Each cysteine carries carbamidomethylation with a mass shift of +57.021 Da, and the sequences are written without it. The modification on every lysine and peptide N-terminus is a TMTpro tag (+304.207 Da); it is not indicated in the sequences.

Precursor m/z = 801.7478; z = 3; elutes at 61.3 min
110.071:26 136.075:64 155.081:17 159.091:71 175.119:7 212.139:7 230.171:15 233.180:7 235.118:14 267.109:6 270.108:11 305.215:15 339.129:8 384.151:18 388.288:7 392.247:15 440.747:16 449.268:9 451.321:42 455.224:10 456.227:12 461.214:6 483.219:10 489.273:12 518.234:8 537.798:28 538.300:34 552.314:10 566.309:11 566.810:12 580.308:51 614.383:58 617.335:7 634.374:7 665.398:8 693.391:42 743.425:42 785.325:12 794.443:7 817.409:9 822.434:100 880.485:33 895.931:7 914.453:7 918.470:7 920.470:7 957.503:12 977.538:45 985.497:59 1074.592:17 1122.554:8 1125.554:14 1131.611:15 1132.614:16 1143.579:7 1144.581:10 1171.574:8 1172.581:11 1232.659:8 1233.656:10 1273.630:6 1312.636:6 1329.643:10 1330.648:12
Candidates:
1) SGMIEYWTGPPHEYK 99%
PTMs: only the fixed ones
Formula: C99[13C]14H165N21[15N]4O30S
Backbone bonds with an ion: 14 of 14
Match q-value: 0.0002
Organism: Homo sapiens
Precursor neutral mass: 2402.222 Da
Peak annotations:
imm. H 110.071
imm. Y 136.075
int. GP 155.081
imm. W 159.091
int. PH 235.118
int. HE 267.109
tag ion 305.215
b1 392.247
y4++ 440.747
b2 449.268
y1 451.321
int. PPHE 461.214
y5++ 489.273
y6++ 537.798
y6++ isotope 538.300
a3 552.314
y7++ 566.309
y7++ isotope 566.810
b3 580.308
y2 614.383
a4 665.398
b4 693.391
y3 743.425
a5 794.443
b5 822.434
y4 880.485
a6 957.503
y5 977.538
b6 985.497
y6 1074.592
y7 1131.611
y7 isotope 1132.614
a7 1143.579
b7 1171.574
y8 1232.659
y8 isotope 1233.656
b9 1329.643
b9 isotope 1330.648

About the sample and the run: Organism of origin: Homo sapiens. Digestion was done with trypsin. Dissociation method: HCD.